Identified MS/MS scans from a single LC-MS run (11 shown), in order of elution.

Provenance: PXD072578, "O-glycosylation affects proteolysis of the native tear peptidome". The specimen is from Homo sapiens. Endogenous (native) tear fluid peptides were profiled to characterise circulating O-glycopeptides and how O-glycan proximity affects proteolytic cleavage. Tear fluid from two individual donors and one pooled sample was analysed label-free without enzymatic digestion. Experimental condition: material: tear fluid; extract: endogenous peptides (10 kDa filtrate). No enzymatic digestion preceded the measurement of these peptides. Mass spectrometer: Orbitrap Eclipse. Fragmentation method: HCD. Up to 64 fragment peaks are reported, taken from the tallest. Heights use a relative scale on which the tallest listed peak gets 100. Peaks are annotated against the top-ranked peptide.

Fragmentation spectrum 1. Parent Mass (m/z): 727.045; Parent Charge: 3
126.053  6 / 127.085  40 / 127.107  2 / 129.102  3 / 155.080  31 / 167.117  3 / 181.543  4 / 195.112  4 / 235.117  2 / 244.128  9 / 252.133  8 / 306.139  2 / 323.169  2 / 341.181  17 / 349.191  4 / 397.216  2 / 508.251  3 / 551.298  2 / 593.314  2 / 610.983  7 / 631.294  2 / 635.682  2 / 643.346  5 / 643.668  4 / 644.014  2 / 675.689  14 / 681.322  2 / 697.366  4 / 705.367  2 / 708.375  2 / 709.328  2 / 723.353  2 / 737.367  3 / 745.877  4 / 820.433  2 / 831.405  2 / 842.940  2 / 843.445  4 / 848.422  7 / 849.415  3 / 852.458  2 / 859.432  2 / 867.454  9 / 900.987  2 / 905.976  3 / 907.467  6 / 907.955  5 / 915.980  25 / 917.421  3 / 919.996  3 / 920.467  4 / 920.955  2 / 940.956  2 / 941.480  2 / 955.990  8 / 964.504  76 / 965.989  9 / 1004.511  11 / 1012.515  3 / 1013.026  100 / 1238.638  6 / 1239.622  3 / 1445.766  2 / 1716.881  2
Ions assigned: 244.128 [y2 +PQ], 341.181 [y3 +P], 848.422 [y8], 1004.511 [y9 +R], 1238.638 [y11 +PH], 867.454 [y16++], 915.980 [y17++ +P], 964.504 [y18++ +P], 1013.026 [y19++ +P], 675.689 [y19+++], 155.080 [b2 +GP], 252.133 [b3 +P], 349.191 [b4 +P], 941.480 [b10], 919.996 [b18++], 323.169 [y3-H2O], 831.405 [y8-NH3], 1716.881 [y16-NH3], 907.467 [y17-NH3++], 955.990 [y18-NH3++], 127.085 [a2], 167.117 [internal PP-CO], 195.112 [internal PP], 235.117 [internal PH], 508.251 [internal PPQGQ], 593.314 [internal PPQGGR]
Interpretation: GPPPPPQGGRPHRPPQGQPPQ (prob. 0.90)
Elemental formula: C96H147N33O26; Backbone bonds with an ion: 9 of 20; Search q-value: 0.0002

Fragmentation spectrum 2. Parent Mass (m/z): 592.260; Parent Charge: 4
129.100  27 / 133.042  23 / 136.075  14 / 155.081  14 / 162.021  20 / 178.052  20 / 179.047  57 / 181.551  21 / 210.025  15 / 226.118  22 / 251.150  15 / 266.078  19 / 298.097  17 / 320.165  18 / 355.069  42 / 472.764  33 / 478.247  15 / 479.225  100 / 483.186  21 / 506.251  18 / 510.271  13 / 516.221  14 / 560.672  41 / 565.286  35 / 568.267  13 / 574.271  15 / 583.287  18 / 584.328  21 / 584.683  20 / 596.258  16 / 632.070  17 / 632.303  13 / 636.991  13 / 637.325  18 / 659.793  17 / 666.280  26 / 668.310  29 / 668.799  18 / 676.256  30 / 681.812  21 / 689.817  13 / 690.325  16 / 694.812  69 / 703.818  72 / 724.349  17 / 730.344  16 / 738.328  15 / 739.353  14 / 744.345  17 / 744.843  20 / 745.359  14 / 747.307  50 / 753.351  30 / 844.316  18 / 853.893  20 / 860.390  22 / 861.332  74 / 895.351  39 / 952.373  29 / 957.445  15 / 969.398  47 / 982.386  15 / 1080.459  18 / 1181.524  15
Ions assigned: 179.047 [y1 +C(+57.02)], 266.078 [y2 +S], 516.221 [y4 +HL], 676.256 [y5 +C(+57.02)], 861.332 [y7 +NA], 506.251 [b3 +RYW], 666.280 [b4 +C(+57.02)], 895.351 [b6 +ND], 952.373 [b7 +G], 1080.459 [b8 +K], 1181.524 [b9 +T], 703.818 [b12++ +PGA], 753.351 [b13++ +V], 844.316 [y7-NH3], 659.793 [b11-NH3++], 694.812 [b12-H2O++], 744.345 [b13-H2O++], 744.843 [b13-NH3++], 478.247 [a3], 226.118 [internal PGA], 133.042 [immonium C(cam)], 136.075 [immonium Y]
Interpretation: RYWC(+57.02)NDGKTPGAVNAC(+57.02)HLSC(+57.02) (prob. 0.99)
Elemental formula: C98H148N32O31S3; Backbone bonds with an ion: 12 of 19; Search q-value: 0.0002

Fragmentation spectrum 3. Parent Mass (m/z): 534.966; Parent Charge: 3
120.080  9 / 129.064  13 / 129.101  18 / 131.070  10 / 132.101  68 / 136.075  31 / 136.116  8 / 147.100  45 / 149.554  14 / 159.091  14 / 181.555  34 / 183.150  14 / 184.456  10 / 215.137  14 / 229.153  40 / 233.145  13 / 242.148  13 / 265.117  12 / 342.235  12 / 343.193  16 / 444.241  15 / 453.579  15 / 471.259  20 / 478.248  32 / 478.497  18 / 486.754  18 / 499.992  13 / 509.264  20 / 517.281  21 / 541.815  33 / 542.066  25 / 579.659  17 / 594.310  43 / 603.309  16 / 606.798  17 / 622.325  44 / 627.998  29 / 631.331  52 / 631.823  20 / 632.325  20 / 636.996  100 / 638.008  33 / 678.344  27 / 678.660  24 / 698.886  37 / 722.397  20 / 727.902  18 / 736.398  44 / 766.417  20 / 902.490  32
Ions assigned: 132.101 [y1 +L], 342.235 [y3 +PL], 517.281 [y9++], 766.417 [y14++], 129.064 [b2 +AG], 242.148 [b3 +I], 343.193 [b4 +T], 631.331 [b12++], 736.398 [b14++ +PL], 444.241 [y8-H2O++], 622.325 [b12-H2O++]
Interpretation: AGITNLKKC(+57.02)STSPLL (prob. 0.99)
Elemental formula: C69H123N19O22S; Backbone bonds with an ion: 7 of 14; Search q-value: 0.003

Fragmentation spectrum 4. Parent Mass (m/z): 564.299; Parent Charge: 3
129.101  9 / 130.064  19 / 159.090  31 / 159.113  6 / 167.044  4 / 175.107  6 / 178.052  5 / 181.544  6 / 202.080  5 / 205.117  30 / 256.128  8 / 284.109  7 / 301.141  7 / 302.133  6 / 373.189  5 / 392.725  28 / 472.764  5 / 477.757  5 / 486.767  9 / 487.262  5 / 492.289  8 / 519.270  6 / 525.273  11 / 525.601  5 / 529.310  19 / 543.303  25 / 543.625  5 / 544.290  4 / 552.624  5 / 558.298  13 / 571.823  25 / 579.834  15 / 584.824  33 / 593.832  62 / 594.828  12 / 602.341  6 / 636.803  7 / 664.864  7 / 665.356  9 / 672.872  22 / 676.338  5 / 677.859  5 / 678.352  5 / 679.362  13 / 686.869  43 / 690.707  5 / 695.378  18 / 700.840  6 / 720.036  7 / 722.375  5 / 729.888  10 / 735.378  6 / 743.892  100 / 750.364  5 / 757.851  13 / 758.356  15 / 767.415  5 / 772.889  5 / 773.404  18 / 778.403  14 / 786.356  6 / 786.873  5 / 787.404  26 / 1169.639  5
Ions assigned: 205.117 [y2 +SV], 392.725 [b7++], 486.767 [b9++ +TS], 543.303 [b10++ +L], 593.832 [b11++ +T], 686.869 [b12++ +W], 743.892 [b13++ +N], 787.404 [b14++ +S], 302.133 [y3-NH3], 767.415 [b7-NH3], 477.757 [b9-H2O++], 1169.639 [b11-NH3], 584.824 [b11-H2O++], 677.859 [b12-H2O++], 678.352 [b12-NH3++], 735.378 [b13-NH3++], 778.403 [b14-H2O++], 558.298 [precursor-H2O+++], 202.080 [internal NS], 159.090 [immonium W]
Interpretation: AVVRRSDTSLTWNSV (prob. 0.99)
Elemental formula: C72H119N23O24; Backbone bonds with an ion: 7 of 14; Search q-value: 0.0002

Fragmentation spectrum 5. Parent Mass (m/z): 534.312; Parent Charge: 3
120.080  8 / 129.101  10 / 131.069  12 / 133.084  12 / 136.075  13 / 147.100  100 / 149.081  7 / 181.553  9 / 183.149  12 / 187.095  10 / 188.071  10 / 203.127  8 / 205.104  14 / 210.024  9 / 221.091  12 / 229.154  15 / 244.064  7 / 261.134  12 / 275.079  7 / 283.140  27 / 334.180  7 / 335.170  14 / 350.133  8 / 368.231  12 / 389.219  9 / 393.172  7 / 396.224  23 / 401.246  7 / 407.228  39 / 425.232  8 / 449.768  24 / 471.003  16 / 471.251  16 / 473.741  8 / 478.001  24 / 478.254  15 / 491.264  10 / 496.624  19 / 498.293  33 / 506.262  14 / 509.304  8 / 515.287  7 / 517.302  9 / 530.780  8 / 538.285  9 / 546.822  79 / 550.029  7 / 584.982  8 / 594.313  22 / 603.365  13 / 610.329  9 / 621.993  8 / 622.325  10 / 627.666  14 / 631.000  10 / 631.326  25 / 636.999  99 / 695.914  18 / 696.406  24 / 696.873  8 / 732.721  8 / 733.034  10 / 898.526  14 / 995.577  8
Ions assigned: 401.246 [y6++], 898.526 [y7 +P], 449.768 [y7++], 995.577 [y8 +P], 498.293 [y8++], 546.822 [y9++ +P], 603.365 [y10++ +L], 695.914 [y12++ +GQ], 496.624 [y13+++ +P], 396.224 [b4], 509.304 [b5 +L], 183.149 [a2], 368.231 [a4], 283.140 [internal PGQ], 389.219 [internal PPPP], 136.075 [immonium Y]
Interpretation: LPGQLPPPPLYRPR (prob. 0.90)
Elemental formula: C76H121N21O17; Backbone bonds with an ion: 7 of 13; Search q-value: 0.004

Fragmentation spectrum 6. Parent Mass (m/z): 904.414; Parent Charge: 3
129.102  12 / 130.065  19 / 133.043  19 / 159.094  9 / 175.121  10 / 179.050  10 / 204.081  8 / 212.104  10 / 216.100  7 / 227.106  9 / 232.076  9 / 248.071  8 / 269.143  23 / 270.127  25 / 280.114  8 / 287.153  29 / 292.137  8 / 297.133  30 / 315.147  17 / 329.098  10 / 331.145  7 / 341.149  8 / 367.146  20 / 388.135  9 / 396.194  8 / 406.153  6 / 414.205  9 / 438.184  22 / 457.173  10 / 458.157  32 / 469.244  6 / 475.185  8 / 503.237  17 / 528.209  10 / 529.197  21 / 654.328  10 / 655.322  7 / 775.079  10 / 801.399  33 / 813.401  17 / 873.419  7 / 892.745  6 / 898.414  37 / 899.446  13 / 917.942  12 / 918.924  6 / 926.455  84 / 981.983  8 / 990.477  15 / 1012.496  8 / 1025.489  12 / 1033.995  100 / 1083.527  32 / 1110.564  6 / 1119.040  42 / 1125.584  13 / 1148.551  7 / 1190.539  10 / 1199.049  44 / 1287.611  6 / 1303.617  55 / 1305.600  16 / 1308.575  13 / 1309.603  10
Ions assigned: 175.121 [y1 +R], 813.401 [y12++], 926.455 [y14++ +PE], 990.477 [y15++ +Q], 1033.995 [y16++ +S], 1083.527 [y17++ +V], 1119.040 [y18++ +A], 1199.049 [y19++ +C(+57.02)], 315.147 [b2 +QW], 475.185 [b3 +C(+57.02)], 873.419 [y6-NH3], 1148.551 [y8-NH3], 1308.575 [y9-NH3], 917.942 [y14-NH3++], 1025.489 [y16-NH3++], 1190.539 [y19-NH3++], 297.133 [b2-H2O], 457.173 [b3-H2O], 458.157 [b3-NH3], 528.209 [b4-H2O], 529.197 [b4-NH3], 287.153 [a2], 898.414 [precursor-H2O+++], 204.081 [internal C(+57.02)A-CO], 216.100 [internal SQ], 227.106 [internal PE], 232.076 [internal C(+57.02)A], 331.145 [internal C(+57.02)AV], 133.043 [immonium C(cam)], 159.094 [immonium W]
Interpretation: QWC(+57.02)AVSQPEATKC(+57.02)FQWQRNMR (prob. 0.90)
Elemental formula: C116H175N37O33S3; Backbone bonds with an ion: 8 of 20; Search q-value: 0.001

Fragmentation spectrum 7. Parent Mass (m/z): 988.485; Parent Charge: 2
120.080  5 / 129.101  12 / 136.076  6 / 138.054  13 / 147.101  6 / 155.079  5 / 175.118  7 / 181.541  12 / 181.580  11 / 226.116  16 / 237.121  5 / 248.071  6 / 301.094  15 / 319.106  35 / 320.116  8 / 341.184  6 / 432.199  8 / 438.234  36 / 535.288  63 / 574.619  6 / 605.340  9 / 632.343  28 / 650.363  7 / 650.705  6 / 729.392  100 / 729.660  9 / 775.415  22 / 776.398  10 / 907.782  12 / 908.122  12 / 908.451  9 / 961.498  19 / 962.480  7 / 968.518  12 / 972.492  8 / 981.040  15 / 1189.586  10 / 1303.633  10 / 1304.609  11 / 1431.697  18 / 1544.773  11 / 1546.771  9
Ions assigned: 175.118 [y1 +R], 775.415 [y7], 961.498 [y9 +AD], 1303.633 [y12 +DNI], 1431.697 [y13 +Q], 1544.773 [y14 +L], 248.071 [b2 +C(+57.02)S], 319.106 [b3 +A], 432.199 [b4 +L], 301.094 [b3-H2O]
Interpretation: C(+57.02)SALLQDNIADAVAC(+57.02)AKR (prob. 0.90)
Elemental formula: C80H138N26O28S2; Backbone bonds with an ion: 8 of 17; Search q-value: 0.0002

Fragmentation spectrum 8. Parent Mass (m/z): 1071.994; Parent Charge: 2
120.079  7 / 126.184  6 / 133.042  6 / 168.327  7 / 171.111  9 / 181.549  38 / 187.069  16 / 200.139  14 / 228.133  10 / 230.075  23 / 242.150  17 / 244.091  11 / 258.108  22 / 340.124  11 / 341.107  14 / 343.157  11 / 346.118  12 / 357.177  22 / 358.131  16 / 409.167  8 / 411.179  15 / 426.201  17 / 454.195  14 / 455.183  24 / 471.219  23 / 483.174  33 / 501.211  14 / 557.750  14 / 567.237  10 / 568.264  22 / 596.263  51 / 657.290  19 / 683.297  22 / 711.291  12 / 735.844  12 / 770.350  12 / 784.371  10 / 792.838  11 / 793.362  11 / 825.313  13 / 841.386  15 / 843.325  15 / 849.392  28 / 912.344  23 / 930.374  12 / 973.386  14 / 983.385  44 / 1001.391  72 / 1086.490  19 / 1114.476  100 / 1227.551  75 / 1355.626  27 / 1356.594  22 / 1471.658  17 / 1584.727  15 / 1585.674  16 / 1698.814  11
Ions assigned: 346.118 [b3 +NAC(+57.02)], 483.174 [b4 +H], 596.263 [b5 +L], 683.297 [b6 +S], 843.325 [b7 +C(+57.02)], 1001.391 [b9 +SA], 1114.476 [b10 +L], 557.750 [b10++], 1227.551 [b11 +L], 1355.626 [b12 +Q], 792.838 [b14++ +DN], 849.392 [b15++ +I], 171.111 [y2-H2O], 242.150 [y3-H2O], 357.177 [y4-H2O], 825.313 [b7-H2O], 912.344 [b8-H2O], 983.385 [b9-H2O], 455.183 [a4], 568.264 [a5], 187.069 [internal AD], 200.139 [internal NI-CO], 228.133 [internal NI], 244.091 [internal QD], 258.108 [internal ADA], 411.179 [internal C(+57.02)HL], 471.219 [internal LQDN], 133.042 [immonium C(cam)]
Interpretation: NAC(+57.02)HLSC(+57.02)SALLQDNIADAVA (prob. 0.99)
Elemental formula: C87H143N27O32S2; Backbone bonds with an ion: 11 of 19; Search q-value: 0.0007

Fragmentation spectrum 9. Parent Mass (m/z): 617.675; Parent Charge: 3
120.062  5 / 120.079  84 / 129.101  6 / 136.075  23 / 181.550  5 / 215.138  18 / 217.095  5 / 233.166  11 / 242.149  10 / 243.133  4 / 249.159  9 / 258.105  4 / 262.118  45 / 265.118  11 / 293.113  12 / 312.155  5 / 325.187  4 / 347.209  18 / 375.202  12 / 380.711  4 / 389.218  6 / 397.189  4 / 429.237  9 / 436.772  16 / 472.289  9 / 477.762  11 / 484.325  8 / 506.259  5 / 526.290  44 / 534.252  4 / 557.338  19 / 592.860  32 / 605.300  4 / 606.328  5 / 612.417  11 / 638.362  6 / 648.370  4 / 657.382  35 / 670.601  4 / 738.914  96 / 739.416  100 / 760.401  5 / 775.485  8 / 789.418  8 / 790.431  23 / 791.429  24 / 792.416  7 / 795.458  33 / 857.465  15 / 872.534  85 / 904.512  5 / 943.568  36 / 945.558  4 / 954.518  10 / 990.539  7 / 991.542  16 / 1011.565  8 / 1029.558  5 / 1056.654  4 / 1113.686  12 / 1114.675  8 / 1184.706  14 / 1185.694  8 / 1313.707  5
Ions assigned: 215.138 [y2 +PV], 484.325 [y4 +LR], 612.417 [y5 +K], 775.485 [y6 +Y], 872.534 [y7 +P], 436.772 [y7++], 943.568 [y8 +A], 472.289 [y8++], 1056.654 [y9 +L], 1113.686 [y10 +G], 557.338 [y10++], 1184.706 [y11 +A], 592.860 [y11++], 657.382 [y12++ +E], 738.914 [y13++ +Y], 795.458 [y14++ +I], 262.118 [b3 +GGF], 375.202 [b4 +I], 648.370 [y12-H2O++], 347.209 [a4], 242.149 [internal AGL], 265.118 [internal YE-CO], 293.113 [internal YE], 389.218 [internal PYK], 120.079 [immonium F], 136.075 [immonium Y], 739.416 [y13++ 13C]
Interpretation: GGFIYEAGLAPYKLRPV (prob. 0.99)
Elemental formula: C89H135N21O22; Backbone bonds with an ion: 12 of 16; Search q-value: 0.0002

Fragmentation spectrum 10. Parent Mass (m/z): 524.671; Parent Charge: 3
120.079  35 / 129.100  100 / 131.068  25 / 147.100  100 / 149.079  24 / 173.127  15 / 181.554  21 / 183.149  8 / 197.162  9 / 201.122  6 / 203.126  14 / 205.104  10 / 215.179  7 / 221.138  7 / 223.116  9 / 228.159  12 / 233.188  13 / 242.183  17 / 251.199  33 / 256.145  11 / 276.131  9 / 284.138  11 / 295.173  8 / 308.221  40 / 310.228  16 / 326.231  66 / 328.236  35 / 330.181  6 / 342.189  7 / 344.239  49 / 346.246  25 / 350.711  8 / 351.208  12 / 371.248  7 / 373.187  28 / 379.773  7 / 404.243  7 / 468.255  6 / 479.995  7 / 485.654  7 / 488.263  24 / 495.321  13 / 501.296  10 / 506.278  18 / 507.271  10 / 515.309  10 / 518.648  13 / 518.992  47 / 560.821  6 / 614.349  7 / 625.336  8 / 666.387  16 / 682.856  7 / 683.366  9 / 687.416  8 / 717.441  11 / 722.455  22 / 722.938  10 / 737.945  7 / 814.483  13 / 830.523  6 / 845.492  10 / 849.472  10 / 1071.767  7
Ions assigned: 276.131 [y2 +WA], 373.187 [y3 +P], 814.483 [y7], 722.455 [y12++], 242.183 [b2 +KL], 379.773 [b6++], 371.248 [b6-NH3++], 518.992 [precursor-NH3+++], 120.079 [immonium F]
Interpretation: KLLKKFSLLKPWA (prob. 0.90)
Elemental formula: C79H130N18O15; Backbone bonds with an ion: 5 of 12; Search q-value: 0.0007

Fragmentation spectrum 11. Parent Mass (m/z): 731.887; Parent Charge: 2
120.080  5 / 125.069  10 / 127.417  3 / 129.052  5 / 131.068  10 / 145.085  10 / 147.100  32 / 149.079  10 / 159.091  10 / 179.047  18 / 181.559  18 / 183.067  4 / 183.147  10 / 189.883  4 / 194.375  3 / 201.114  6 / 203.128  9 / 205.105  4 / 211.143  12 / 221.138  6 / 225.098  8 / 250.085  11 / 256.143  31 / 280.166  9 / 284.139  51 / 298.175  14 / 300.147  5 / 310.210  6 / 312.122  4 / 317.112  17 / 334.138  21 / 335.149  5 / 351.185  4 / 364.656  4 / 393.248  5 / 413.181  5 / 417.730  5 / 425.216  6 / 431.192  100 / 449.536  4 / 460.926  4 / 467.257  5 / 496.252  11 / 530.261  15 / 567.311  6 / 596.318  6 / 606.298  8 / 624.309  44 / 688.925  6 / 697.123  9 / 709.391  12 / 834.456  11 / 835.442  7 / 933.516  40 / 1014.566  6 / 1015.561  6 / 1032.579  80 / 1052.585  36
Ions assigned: 334.138 [y2 +WE], 431.192 [y3 +P], 530.261 [y4 +V], 225.098 [b2 +HS], 425.216 [b4 +SL], 496.252 [b5 +A], 624.309 [b6 +Q], 834.456 [b8 +PL], 417.730 [b8++], 933.516 [b9 +V], 467.257 [b9++], 1032.579 [b10 +V], 413.181 [y3-H2O], 606.298 [b6-H2O], 1014.566 [b10-H2O], 1015.561 [b10-NH3], 284.139 [a3], 596.318 [a6], 211.143 [internal PL], 310.210 [internal PLV], 159.091 [immonium W]
Interpretation: HSSLAQPLVVPWE (prob. 0.99)
Elemental formula: C68H103N17O19; Backbone bonds with an ion: 8 of 12; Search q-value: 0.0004